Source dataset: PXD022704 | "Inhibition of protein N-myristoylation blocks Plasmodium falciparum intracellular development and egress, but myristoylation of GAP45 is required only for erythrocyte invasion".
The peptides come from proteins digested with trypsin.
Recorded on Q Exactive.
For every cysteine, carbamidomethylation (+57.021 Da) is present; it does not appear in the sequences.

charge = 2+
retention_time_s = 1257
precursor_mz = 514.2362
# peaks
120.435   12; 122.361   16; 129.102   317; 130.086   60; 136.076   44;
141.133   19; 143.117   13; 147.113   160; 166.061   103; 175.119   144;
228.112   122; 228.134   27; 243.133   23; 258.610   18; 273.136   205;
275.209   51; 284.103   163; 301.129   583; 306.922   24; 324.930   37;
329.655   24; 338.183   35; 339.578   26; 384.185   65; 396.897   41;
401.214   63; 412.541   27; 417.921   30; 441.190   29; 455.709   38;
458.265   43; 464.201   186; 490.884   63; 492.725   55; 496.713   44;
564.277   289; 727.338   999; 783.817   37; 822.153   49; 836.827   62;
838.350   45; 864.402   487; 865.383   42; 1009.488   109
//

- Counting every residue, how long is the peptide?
  The peptide is 7 residues long.

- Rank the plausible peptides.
  1) YHYYPER | secure

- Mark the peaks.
  imm. Y: 136.076
y1: 175.119
a2: 273.136
b2: 301.129
y3-NH3: 384.185
y3: 401.214
y4: 564.277
y5: 727.338
y6: 864.402